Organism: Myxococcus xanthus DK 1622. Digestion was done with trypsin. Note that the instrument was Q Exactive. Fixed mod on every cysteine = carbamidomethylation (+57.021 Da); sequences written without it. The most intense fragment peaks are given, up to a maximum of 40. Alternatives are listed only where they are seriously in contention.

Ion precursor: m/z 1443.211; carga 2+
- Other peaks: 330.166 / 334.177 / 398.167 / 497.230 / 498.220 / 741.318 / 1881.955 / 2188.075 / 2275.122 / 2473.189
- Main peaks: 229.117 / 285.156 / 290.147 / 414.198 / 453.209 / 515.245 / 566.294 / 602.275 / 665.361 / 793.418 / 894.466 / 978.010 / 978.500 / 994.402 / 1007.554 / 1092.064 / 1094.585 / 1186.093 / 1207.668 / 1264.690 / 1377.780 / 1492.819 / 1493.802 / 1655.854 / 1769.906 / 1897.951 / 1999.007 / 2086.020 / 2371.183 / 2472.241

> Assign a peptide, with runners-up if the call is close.
NAVETPSTSTQNYDLGLSLTQVIYDR
Match confidence: confident

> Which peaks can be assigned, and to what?
y2	290.147
y3	453.209
y4	566.294
y5	665.361
y6	793.418
y7	894.466
y8	1007.554
y9	1094.585
y10	1207.668
y11	1264.690
y12	1377.780
y14	1655.854
y15	1769.906
y16	1897.951
y17	1999.007
y21	2371.183
y21++	1186.093
y22	2472.241
b3	285.156
b4	414.198
b5	515.245
b5-H2O	497.230
b5-NH3	498.220
int VE	229.117
int VET	330.166
int PSTSTQ	602.275

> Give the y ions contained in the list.
y2, y3, y4, y5, y6, y7, y8, y9, y10, y11, y12, y14, y15, y16, y17, y21 and y22.

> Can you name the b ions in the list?
b3, b4 and b5.

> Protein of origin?
Outer membrane efflux protein (MXAN_4176, Q1D4S2), residues 93 to 118.